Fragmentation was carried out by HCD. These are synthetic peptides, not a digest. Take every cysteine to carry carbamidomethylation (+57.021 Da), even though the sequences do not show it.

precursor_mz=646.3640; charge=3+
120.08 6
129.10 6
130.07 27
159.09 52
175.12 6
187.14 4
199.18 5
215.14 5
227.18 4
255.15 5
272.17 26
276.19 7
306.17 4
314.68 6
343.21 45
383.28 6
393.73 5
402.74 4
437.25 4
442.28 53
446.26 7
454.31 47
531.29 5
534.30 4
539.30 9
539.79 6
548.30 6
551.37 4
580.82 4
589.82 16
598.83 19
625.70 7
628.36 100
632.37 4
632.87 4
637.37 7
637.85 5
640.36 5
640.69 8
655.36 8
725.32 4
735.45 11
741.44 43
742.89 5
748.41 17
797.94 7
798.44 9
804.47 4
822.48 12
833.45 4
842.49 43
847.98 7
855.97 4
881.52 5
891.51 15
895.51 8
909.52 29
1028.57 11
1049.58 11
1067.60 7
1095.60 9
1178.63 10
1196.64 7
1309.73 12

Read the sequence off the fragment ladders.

The precursor m/z of 646.3640 at charge 3+ translates to a neutral mass of 1936.070 Da.

The y-ion series, read from the C-terminus, with a start of 19.018 (water plus a proton):
y1 175.12: +156.10 = R
y2 272.17: +97.05 = P
y3 343.21: +71.04 = A
y4 442.28: +99.07 = V
y5 628.36: +186.08 = W
y6 741.44: +113.08 = L/I
y7 842.49: +101.05 = T
y8 1028.57: +186.08 = W
Last y -> MH+ (whole peptide): 908.51 = an unread stretch

b series, N-terminal end first, starting from the mass of a proton (1.007):
b ion 383.28: +382.27 = an unread stretch
b ion 454.31: +71.03 = A
b ion 551.37: +97.06 = P
b ion 735.45: +184.08 = a gap that could be P + S
b ion 822.48: +87.03 = S
b ion 909.52: +87.04 = S
b ion 1095.60: +186.08 = W
b ion 1196.64: +101.04 = T
b ion 1309.73: +113.09 = L/I

These steps get as far as [382.27 Da]AP[184.08 Da]SSWTLWVAPR, leaving the gaps open. I and L are not distinguished.

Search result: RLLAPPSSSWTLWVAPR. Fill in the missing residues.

RLL accounts for the 382.27 gap (calc. 382.269).
PS accounts for the 184.08 gap (calc. 184.085).
Total: 1936.068 Da calculated, 1936.070 Da from the precursor.

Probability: 99%
Ion assignments: 175.12 = y1; 272.17 = y2; 343.21 = y3; 442.28 = y4; 628.36 = y5; 314.68 = y5++; 741.44 = y6; 842.49 = y7; 1028.57 = y8; 383.28 = b3; 454.31 = b4; 551.37 = b5; 276.19 = b5++; 735.45 = b7; 822.48 = b8; 909.52 = b9; 1095.60 = b10; 548.30 = b10++; 1196.64 = b11; 598.83 = b11++; 1309.73 = b12; 655.36 = b12++; 748.41 = b13++; 797.94 = b14++; 833.45 = b15++; 255.15 = y2-NH3; 306.17 = y5-NH3++; 804.47 = b8-H2O; 402.74 = b8-H2O++; 891.51 = b9-H2O; 446.26 = b9-H2O++; 539.30 = b10-H2O++; 539.79 = b10-NH3++; 1178.63 = b11-H2O; 589.82 = b11-H2O++; 881.52 = a9; 1067.60 = a10; 640.36 = p-H2O+++; 640.69 = p-NH3+++; 187.14 = int(TL-CO); 199.18 = int(LL-CO); 215.14 = int(TL); 227.18 = int(LL); 159.09 = immonium W; 798.44 = b14++ iso1